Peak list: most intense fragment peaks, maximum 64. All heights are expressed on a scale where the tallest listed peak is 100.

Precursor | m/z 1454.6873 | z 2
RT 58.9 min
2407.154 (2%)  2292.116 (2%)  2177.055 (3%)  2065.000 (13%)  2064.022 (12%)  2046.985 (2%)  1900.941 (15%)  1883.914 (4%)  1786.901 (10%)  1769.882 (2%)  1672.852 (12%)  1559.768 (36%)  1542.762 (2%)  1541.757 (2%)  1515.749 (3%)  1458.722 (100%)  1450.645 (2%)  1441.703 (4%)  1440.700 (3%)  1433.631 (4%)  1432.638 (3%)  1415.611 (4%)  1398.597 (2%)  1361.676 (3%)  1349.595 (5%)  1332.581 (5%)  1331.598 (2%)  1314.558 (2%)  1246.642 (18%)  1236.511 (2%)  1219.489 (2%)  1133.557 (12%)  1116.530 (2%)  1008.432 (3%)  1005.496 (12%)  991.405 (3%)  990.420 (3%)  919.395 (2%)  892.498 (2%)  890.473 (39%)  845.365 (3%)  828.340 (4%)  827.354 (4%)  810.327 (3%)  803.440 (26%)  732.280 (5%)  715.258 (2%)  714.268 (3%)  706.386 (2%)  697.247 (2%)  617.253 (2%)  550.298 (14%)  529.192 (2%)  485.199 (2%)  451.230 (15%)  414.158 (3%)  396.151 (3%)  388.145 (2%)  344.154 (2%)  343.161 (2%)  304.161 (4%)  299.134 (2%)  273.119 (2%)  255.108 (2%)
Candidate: ANSASAN[Deamidated]DLYNNLTPDLQDSPGVVFER
Confidence: moderate
Identified fragments: 255.108: b3-H2O | 273.119: b3 | 304.161: y2 | 344.154: b4 | 414.158: b5-NH3 | 451.230: y3 | 485.199: b6-NH3 | 550.298: y4 | 617.253: b7 | 706.386: y6 | 714.268: b8-H2O | 715.258: b8-NH3 | 732.280: b8 | 803.440: y7 | 827.354: b9-H2O | 828.340: b9-NH3 | 845.365: b9 | 890.473: y8 | 990.420: b10-H2O | 991.405: b10-NH3 | 1005.496: y9 | 1008.432: b10 | 1116.530: y10-NH3 | 1133.557: y10 | 1219.489: b12-NH3 | 1236.511: b12 | 1246.642: y11 | 1331.598: b13-H2O | 1332.581: b13-NH3 | 1349.595: b13 | 1361.676: y12 | 1432.638: b14-H2O | 1433.631: b14-H2O iso1 | 1440.700: y13-H2O | 1441.703: y13-NH3 | 1450.645: b14 | 1458.722: y13 | 1541.757: y14-H2O | 1542.762: y14-H2O iso1 | 1559.768: y14 | 1672.852: y15 | 1769.882: y16-NH3 | 1786.901: y16 | 1883.914: y17-NH3 | 1900.941: y17 | 2046.985: y18-NH3 | 2292.116: y20 | 2407.154: y21

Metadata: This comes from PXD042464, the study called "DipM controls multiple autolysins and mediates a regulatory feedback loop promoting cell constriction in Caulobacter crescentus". organism=Caulobacter vibrioides. Sample details: strain: NA1000 derivative; material: cells; extract: anti-FLAG co-immunoprecipitation after formaldehyde crosslinking. Protein cleavage by trypsin. Spectra were acquired by HCD fragmentation; the instrument was Q Exactive Plus.